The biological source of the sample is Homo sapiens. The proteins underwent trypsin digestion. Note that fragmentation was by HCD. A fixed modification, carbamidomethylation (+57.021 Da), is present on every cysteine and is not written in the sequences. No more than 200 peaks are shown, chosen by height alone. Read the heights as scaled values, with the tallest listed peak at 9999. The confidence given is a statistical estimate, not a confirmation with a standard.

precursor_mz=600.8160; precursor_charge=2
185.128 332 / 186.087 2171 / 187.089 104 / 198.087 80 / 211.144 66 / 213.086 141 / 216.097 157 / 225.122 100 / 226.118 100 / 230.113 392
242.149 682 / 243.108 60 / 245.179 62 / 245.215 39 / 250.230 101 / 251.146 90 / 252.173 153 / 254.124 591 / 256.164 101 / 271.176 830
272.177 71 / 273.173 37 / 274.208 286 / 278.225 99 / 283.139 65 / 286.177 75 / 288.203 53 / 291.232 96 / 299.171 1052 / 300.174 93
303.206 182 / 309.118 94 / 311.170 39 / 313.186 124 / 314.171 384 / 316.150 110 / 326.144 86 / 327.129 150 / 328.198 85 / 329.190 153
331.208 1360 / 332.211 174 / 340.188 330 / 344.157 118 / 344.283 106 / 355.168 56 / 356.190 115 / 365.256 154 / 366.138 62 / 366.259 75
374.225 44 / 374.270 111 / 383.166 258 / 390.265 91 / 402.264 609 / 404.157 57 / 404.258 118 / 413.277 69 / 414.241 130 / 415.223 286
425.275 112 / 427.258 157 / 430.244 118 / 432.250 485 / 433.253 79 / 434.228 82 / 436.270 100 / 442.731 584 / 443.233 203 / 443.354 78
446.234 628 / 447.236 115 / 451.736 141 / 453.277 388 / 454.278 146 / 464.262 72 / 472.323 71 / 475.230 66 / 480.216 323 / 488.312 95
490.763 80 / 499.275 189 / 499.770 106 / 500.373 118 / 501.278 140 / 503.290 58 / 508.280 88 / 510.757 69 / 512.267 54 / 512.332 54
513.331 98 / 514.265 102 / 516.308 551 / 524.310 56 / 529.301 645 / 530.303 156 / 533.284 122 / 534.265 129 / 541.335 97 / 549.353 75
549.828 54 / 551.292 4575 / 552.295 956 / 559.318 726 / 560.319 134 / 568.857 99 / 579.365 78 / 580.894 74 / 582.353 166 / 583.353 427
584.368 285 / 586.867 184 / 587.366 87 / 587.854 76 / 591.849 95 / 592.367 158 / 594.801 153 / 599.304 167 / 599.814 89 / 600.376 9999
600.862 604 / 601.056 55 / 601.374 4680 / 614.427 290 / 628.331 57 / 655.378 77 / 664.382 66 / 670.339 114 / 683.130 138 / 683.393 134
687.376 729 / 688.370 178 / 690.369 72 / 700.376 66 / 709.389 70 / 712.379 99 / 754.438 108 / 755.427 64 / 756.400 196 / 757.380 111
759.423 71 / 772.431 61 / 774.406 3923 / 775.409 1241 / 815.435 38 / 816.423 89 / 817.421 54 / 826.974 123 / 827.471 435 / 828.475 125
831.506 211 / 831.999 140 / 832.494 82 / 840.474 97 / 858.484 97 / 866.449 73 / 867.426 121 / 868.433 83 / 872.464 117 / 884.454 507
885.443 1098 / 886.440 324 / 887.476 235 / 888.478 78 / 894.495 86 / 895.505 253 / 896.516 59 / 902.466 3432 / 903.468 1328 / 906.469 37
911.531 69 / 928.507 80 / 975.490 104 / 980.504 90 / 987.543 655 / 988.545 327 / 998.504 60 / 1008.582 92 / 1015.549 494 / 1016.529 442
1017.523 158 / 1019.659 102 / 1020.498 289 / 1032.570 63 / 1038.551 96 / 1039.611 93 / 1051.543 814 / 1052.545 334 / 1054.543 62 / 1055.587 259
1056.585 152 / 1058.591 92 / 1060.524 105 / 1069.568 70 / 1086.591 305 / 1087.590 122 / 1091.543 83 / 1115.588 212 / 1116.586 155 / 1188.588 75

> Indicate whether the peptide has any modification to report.
Yes, namely carbamylation on the N-terminus.

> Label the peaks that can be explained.
331.21 is y3, 446.23 is y4, 559.32 is y5, 687.38 is y6, 774.41 is y7, 902.47 is y8, 451.74 is y8^2, 1015.55 is y9, 508.28 is y9^2, 1086.59 is y10, 186.09 is b2, 299.17 is b3, 514.27 is b5, 756.40 is y7-H2O, 757.38 is y7-NH3, 884.45 is y8-H2O, 885.44 is y8-NH3, 442.73 is y8-H2O^2, 499.28 is y9-H2O^2, 499.77 is y9-NH3^2, 1069.57 is y10-NH3, 271.18 is a3, 185.13 is AI internal, 198.09 is QS-H2O internal, 216.10 is QS internal, 242.15 is IQ internal, 313.19 is AIQ internal, 326.14 is QSQ-H2O internal, 344.16 is QSQ internal, 187.09 is b2 M+1, 272.18 is a3 M+1, 300.17 is b3 M+1, 332.21 is y3 M+1, 443.23 is y8-H2O^2 M+1, 447.24 is y4 M+1, 560.32 is y5 M+1, 775.41 is y7 M+1, 886.44 is y8-NH3 M+1, 903.47 is y8 M+1, 1087.59 is y10 M+1

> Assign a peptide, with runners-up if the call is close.
[Carbamyl]-AAIQSQLDGVR (99%)

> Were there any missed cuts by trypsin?
None present.

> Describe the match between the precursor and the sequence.
Compared with the calculated m/z (600.8202), the error amounts to -7.0 ppm.

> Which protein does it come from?
Exocyst complex component 3 (EXOC3, O60645), residues 49 to 59.

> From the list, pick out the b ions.
b2, b3 and b5.